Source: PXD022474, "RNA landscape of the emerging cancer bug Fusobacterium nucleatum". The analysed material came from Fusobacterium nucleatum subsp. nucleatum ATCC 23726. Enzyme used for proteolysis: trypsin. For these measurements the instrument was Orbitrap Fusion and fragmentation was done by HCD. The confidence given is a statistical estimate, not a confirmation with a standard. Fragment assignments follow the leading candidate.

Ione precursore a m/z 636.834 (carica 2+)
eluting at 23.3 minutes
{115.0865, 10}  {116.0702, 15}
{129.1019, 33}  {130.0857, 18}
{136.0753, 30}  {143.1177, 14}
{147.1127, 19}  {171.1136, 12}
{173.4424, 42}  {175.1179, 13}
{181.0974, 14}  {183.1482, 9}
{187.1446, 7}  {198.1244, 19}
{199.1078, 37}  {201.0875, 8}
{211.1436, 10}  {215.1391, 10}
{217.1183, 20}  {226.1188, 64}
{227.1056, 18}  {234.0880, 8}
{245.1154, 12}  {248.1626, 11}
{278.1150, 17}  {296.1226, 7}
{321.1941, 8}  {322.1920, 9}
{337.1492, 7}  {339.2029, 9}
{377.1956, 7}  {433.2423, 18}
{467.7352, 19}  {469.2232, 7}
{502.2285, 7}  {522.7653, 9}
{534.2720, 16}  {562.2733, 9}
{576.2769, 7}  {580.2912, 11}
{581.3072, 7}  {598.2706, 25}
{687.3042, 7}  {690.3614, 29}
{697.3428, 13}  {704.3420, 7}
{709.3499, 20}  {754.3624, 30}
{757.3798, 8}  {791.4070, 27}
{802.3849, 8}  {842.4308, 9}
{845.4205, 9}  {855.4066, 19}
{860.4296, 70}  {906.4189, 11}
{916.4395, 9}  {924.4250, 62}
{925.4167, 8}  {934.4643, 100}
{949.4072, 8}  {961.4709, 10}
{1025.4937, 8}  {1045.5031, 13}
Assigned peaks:
y1 +K	147.1127
y2 +T	248.1626
y4 +GQ	433.2423
y5 +E	562.2733
y6 +F	709.3499
y8 +PQ	934.4643
y8^2	467.7352
y10^2 +PQ	580.2912
b2 +IP	211.1436
b3 +Q	339.2029
b9	1025.4937
y1-H2O	129.1019
y1-NH3	130.0857
y8-H2O	916.4395
y9-NH3	1045.5031
y9-H2O^2	522.7653
b3-H2O	321.1941
a2	183.1482
PQFE internal	502.2285
Interpretation: IPQPQFEGQTK [99%]
PTMs: none
Elemental formula: C57H89N15O18
Calculated mass: 1271.6510 Da
Intensity explained: 30%
Bond coverage: 8 of 10
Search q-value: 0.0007
From protein: DNA gyrase subunit B (gyrB, D5RE78)
Measured neutral mass: 1271.653 Da
Stretches of unproven order: P4-Q5, G8-Q9